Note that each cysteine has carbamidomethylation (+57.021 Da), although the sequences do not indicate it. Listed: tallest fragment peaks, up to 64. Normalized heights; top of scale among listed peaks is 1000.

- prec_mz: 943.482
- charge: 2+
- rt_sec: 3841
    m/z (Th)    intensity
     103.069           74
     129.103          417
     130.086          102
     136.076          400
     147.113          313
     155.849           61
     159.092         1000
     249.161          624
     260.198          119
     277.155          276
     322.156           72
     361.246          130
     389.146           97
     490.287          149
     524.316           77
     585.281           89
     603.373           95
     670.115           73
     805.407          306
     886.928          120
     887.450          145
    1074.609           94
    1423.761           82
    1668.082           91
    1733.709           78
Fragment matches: 147.113 y1 | 260.198 y2 | 361.246 y3 | 490.287 y4 | 603.373 y5 | 1074.609 y9 | 805.407 y13++ | 277.155 b2 | 129.103 y1-H2O | 130.086 y1-NH3 | 249.161 a2 | 389.146 int. WSD | 136.076 immonium Y | 159.092 immonium W
Proposed peptide: IYWSDFKEDVIETIK (prob. 0.99)
Chemical formula: C89H132N18O27
Theoretical neutral mass: 1884.9509 Da
Intensity explained: 81%
Bond coverage: 7 of 14
Source protein: Low-density lipoprotein receptor-related protein 2 (LRP2, P98164)
Location: 4244-4258
Measured neutral mass: 1884.949 Da

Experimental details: Derived from Homo sapiens. The sample: run type: fraction series; material: kidney cortex biopsy, pooled; fraction: gel slice 01. Proteins were digested with trypsin. MS instrument: Q Exactive HF.